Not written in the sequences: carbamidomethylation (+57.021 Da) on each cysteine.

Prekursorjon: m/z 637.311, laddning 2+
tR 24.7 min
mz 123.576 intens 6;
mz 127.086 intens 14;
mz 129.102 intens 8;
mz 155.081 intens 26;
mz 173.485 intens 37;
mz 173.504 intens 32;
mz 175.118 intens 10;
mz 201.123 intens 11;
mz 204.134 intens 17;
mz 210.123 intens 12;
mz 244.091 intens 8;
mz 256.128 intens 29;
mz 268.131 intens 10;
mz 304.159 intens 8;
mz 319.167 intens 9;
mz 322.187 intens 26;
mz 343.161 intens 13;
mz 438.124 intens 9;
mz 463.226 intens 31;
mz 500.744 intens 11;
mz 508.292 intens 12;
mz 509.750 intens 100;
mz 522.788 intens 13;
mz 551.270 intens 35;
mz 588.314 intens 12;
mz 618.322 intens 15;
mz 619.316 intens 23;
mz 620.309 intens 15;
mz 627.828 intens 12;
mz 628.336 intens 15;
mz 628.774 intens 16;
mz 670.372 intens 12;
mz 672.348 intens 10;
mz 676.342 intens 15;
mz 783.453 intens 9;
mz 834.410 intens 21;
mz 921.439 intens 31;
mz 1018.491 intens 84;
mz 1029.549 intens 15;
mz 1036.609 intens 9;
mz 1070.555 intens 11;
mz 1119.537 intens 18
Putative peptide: GPTPSGTNVGSSGR - 0.99
Molecular formula: C50H84N18O21
Cleavages seen: 8 of 13
Organism: Mus musculus
Observed mass: 1272.607 Da
Order not fixed by the main ion series: G1-P2, G6-T7, N8-V9, G10-S11, S12-G13
Assigned peaks:
y11²⁺	509.75
y11	1018.49
y12-H2O²⁺	551.27
y5	463.23
y10	921.44
b3	256.13
b2	155.08
y9	834.41
y12	1119.54
y7	676.34
a2	127.09
int TPSG	343.16
y11-H2O²⁺	500.74
y1	175.12
y3	319.17

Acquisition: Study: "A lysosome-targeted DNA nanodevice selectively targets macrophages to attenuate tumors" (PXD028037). Material from Mus musculus was analysed. Proteins were proteolysed with trypsin. The instrument in this experiment was Orbitrap Fusion Lumos; ions were fragmented by HCD.